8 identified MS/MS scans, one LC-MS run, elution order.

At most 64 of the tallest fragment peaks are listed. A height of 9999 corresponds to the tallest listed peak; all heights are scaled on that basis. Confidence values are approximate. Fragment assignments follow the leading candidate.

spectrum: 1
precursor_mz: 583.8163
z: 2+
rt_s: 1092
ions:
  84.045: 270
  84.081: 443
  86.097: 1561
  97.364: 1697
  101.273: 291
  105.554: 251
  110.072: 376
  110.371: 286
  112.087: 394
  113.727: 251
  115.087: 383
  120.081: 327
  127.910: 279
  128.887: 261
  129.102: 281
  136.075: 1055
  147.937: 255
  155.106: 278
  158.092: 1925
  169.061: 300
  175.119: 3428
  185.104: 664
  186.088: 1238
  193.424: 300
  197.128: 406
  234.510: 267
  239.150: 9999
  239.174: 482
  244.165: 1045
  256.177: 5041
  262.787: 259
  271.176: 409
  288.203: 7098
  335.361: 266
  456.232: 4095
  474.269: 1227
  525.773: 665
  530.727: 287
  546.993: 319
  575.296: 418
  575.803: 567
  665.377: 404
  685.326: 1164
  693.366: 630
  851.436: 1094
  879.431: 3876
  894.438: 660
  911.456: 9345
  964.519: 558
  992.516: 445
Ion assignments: 84.045 is immonium E-H2O, 86.097 is immonium L/I, 112.087 is immonium R-NH3, 158.092 is y1-NH3, 175.119 is y1, 239.150 is b2-NH3, 256.177 is b2, 271.176 is y2-NH3, 288.203 is y2, 456.232 is y8^2, 474.269 is y4, 525.773 is y9-NH3^2, 665.377 is a6, 693.366 is b6, 851.436 is a8, 879.431 is b8, 894.438 is y8-NH3, 911.456 is y8, 964.519 is a9, 992.516 is b9
Sequence: VRPPNEGELR
Posterior probability: 0.90
Mods: none

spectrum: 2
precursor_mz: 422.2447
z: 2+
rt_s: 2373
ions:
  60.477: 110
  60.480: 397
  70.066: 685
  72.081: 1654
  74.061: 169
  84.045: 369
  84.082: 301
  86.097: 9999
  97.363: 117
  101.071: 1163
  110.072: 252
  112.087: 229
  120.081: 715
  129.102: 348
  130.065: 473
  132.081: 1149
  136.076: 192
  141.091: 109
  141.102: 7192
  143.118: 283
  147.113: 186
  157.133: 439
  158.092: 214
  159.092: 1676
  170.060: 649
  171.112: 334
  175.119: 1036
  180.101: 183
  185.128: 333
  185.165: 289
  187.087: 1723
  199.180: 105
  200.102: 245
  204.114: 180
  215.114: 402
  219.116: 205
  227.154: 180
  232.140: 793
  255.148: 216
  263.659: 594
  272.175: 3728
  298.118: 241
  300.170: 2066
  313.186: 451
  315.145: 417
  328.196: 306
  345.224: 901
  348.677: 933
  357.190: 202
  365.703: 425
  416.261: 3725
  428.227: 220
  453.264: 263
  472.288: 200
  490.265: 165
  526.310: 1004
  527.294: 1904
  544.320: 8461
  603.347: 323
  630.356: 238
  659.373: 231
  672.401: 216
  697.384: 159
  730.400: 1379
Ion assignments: 84.045 is immonium Q-NH3, 86.097 is immonium L/I, 101.071 is immonium Q, 112.087 is immonium R-NH3, 143.118 is internal IG-CO, 157.133 is internal AI-CO, 158.092 is y1-NH3, 159.092 is immonium W, 171.112 is internal IG, 175.119 is y1, 185.128 is internal AI, 200.102 is internal QA, 215.114 is y2-NH3, 232.140 is y2, 272.175 is a2, 300.170 is b2, 313.186 is internal QAI, 315.145 is internal WQ, 328.196 is y3-NH3, 345.224 is y3, 357.190 is y6-NH3^2, 365.703 is y6^2, 416.261 is y4, 428.227 is b3, 527.294 is y5-NH3, 544.320 is y5, 730.400 is y6
Sequence: LWQAIGR
Posterior probability: 0.99
Mods: none

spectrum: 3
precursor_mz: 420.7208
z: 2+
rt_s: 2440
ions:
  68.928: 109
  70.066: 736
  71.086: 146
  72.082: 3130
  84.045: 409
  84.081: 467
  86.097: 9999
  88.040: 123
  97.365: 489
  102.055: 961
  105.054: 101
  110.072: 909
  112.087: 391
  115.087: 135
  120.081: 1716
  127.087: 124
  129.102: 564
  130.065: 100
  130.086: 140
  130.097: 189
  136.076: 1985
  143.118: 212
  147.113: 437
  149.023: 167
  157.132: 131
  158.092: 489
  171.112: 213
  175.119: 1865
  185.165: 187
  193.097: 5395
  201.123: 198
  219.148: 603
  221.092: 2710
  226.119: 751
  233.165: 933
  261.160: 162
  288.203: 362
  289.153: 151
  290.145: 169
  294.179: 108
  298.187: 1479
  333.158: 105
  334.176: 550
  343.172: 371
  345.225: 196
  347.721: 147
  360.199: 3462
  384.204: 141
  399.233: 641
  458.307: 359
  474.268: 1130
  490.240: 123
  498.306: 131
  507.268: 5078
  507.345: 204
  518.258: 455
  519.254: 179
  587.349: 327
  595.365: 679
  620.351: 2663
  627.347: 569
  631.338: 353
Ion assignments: 86.097 is immonium L/I, 112.087 is immonium R-NH3, 120.081 is immonium F, 136.076 is immonium Y, 158.092 is y1-NH3, 175.119 is y1, 193.097 is a2, 221.092 is b2, 233.165 is internal LF-CO, 261.160 is internal LF, 333.158 is internal FGGA, 334.176 is b3, 343.172 is y4-NH3, 360.199 is y4, 490.240 is y5-NH3, 507.268 is y5, 620.351 is y6
Sequence: GYLFGGAR
Posterior probability: 0.98
Mods: none

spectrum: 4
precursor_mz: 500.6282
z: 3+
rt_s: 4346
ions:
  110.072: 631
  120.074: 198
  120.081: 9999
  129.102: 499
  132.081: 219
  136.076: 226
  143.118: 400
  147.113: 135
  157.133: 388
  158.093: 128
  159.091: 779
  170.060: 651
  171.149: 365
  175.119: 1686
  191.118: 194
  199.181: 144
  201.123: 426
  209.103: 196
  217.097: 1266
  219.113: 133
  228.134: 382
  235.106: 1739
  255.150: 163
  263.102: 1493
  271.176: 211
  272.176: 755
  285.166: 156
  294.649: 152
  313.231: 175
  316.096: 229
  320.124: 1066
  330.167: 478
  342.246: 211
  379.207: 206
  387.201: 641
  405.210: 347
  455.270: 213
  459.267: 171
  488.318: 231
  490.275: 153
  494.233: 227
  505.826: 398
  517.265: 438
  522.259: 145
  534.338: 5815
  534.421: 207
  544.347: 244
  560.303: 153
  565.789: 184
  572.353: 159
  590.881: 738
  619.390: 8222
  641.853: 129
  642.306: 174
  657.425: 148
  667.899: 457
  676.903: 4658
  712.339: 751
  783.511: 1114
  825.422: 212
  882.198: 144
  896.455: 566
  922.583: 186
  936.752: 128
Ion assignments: 120.081 is immonium F, 158.093 is y1-NH3, 175.119 is y1, 201.123 is internal SL, 228.134 is internal GLG, 235.106 is a2, 263.102 is b2, 271.176 is y2-NH3, 285.166 is internal GAR, 320.124 is b3, 488.318 is y4, 505.826 is y9^2, 534.338 is y10^2, 590.881 is y11^2, 619.390 is y12^2, 667.899 is y13-H2O^2, 676.903 is y13^2, 783.511 is y7, 896.455 is b9-NH3, 922.583 is y8-NH3
Sequence: FDGLGARPVVSLLR
Posterior probability: 0.99
Mods: none

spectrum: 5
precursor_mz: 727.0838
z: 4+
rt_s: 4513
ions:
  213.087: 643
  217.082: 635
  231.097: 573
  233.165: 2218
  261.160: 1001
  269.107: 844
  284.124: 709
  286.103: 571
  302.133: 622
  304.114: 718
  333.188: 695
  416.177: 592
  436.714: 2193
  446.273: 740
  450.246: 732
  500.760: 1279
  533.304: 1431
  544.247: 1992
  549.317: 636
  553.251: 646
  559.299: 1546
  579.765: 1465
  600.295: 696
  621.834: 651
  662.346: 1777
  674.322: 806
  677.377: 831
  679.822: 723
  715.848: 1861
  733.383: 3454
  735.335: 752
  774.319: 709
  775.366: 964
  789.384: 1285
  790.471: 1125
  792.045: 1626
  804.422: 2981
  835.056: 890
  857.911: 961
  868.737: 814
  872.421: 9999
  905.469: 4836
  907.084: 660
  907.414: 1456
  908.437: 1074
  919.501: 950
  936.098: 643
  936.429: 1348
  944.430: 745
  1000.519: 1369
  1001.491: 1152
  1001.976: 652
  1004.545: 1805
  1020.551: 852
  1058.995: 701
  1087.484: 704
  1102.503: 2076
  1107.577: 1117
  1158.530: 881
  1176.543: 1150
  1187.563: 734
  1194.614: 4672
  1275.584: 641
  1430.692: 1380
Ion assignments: 213.087 is internal TE-H2O, 217.082 is internal DT, 231.097 is internal TE, 284.124 is b3-H2O, 286.103 is internal SDT-H2O, 302.133 is b3, 304.114 is internal SDT, 416.177 is internal TDAQ, 436.714 is y8^2, 500.760 is y9^2, 559.299 is y5, 674.322 is y6, 715.848 is y13^2, 735.335 is y19^3, 775.366 is y7, 789.384 is y14^2, 792.045 is y21^3, 835.056 is y22^3, 857.911 is y15^2, 868.737 is y23^3, 872.421 is y8, 907.084 is y24^3, 907.414 is y24^3 isotope, 908.437 is y16^2, 936.098 is y25^3, 936.429 is y25^3 isotope, 1000.519 is y9, 1001.491 is y17^2, 1058.995 is y18^2, 1102.503 is y19^2, 1187.563 is y21^2, 1430.692 is y13
Sequence: VSDTEGLSDWTHFPCMVKPTDAQGQR
Posterior probability: 0.90

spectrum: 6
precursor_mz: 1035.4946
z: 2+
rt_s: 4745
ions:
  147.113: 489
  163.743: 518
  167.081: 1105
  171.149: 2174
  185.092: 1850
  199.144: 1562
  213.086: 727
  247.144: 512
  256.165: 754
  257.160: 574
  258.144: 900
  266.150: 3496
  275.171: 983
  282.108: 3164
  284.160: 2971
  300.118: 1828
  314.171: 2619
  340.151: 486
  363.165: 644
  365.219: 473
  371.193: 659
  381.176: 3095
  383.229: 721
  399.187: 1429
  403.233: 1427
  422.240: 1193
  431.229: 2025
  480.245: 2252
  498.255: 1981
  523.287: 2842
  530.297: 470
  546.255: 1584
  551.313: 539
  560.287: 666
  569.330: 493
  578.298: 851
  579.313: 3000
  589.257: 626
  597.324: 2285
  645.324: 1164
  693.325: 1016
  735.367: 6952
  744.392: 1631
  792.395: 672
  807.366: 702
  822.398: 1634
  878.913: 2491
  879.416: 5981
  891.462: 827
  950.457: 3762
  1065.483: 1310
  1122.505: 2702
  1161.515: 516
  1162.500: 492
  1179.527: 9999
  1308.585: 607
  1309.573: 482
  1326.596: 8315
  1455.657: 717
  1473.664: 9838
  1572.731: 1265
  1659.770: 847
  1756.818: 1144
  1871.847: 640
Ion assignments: 147.113 is y1, 167.081 is internal PS-H2O, 171.149 is a2, 185.092 is internal PS, 199.144 is b2, 213.086 is internal DP, 247.144 is internal VF, 257.160 is y2-H2O, 258.144 is y2-NH3, 266.150 is internal PSV-H2O, 275.171 is y2, 282.108 is internal DPS-H2O, 284.160 is internal PSV, 300.118 is internal DPS, 314.171 is b3, 399.187 is internal VDPS, 422.240 is y3, 431.229 is internal PSVF, 480.245 is b5-H2O, 498.255 is b5, 523.287 is y4, 569.330 is a6, 578.298 is internal PSVFF, 579.313 is b6-H2O, 589.257 is internal PDTFQ, 597.324 is b6, 735.367 is y6, 744.392 is b7, 822.398 is y7, 878.913 is y17^2, 879.416 is y8, 891.462 is b8, 950.457 is y9, 1065.483 is y10, 1122.505 is y11, 1161.515 is y12-H2O, 1162.500 is y12-NH3, 1179.527 is y12, 1308.585 is y13-H2O, 1309.573 is y13-NH3, 1326.596 is y13, 1455.657 is y14-H2O, 1473.664 is y14, 1572.731 is y15, 1659.770 is y16, 1756.818 is y17, 1871.847 is y18
Sequence: VVDPSVFFGGDAGSPDTFQK
Posterior probability: 0.99
Mods: none

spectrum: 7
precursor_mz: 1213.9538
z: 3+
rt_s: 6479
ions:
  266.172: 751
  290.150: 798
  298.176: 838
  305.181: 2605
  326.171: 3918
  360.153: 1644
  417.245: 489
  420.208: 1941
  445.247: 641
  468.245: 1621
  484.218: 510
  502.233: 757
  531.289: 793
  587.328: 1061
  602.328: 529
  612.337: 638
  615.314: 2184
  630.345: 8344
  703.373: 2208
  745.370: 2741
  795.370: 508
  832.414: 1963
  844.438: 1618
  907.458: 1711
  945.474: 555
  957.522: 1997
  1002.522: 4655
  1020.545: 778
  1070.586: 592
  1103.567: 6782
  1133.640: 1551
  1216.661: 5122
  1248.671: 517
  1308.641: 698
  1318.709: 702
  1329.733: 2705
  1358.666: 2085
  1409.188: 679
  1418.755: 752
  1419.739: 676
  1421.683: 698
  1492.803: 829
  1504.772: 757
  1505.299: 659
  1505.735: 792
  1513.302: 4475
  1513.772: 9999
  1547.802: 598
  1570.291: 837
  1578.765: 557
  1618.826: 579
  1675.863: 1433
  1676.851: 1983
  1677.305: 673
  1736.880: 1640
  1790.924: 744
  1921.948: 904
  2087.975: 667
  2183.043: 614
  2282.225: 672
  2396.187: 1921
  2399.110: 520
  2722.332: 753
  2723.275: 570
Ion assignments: 290.150 is b3, 305.181 is y3, 326.171 is internal PDI, 360.153 is internal FPD, 420.208 is y4, 484.218 is b5-H2O, 502.233 is b5, 612.337 is y6-H2O, 615.314 is b6, 630.345 is y6, 703.373 is y13^2, 745.370 is y7, 844.438 is y8, 957.522 is y9, 1318.709 is y12, 1358.666 is y25^2, 1504.772 is y28-NH3^2, 1505.735 is b28^2, 1618.826 is y30-NH3^2, 1675.863 is y31^2, 1790.924 is y17
Sequence: AAFPDIPLVTEEQAETHGQSLSTFLIVDPLDGTK
Posterior probability: 0.90
Mods: none
Probably mixed in: GAEANHTLILIDGIEATGGADEYILTGLETANIER, charge 3, m/z 1214.28; its peaks: 417.245 is y3, 531.289 is y4, 602.328 is y5, 832.414 is y7, 907.458 is b9, 1002.522 is y9, 1020.545 is b10, 1103.567 is y10, 1329.733 is y12, 1418.755 is b14, 1492.803 is y13, 1547.802 is b15, 1921.948 is y18

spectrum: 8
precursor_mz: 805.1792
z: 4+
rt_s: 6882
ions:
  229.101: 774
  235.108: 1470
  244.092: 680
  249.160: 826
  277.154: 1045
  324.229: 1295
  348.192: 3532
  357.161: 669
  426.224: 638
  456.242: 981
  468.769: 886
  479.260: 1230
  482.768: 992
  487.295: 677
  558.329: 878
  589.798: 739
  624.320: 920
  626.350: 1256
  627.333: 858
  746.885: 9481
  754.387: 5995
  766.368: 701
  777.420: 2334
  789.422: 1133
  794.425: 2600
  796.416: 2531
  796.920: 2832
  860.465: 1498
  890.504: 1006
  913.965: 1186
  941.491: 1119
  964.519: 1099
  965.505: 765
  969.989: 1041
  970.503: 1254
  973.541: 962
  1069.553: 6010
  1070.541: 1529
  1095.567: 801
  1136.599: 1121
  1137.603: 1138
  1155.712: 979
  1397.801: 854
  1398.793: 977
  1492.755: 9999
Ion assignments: 229.101 is internal MP, 235.108 is internal YA, 249.160 is internal LY-CO, 277.154 is internal LY, 324.229 is internal PIL, 348.192 is internal LYA, 357.161 is internal PMQ, 479.260 is internal PPGGGL, 558.329 is internal PILYA, 624.320 is b7, 626.350 is y6, 746.885 is y13^2, 789.422 is y7, 794.425 is b9, 796.416 is y14^2, 796.920 is y14^2 isotope, 860.465 is y8, 941.491 is b10, 973.541 is y9, 1069.553 is b11, 1136.599 is y10, 1137.603 is y10 isotope, 1492.755 is y13
Sequence: LAMPPGGGLFQPILYAVPMQYLAYHTAVAK
Posterior probability: 0.90
Mods: none

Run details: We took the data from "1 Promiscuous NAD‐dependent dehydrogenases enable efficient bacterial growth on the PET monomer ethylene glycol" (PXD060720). The sample under study is from Paracoccus denitrificans SD1. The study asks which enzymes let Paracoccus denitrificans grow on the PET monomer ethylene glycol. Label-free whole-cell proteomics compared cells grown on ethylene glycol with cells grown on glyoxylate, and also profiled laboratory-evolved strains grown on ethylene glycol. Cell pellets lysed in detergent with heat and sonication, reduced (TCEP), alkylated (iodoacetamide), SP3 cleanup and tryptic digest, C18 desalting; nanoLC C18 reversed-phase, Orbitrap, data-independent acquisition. The proteins were cleaved with trypsin. Mass spectrometer: Orbitrap Exploris 480. Fragmentation method: HCD.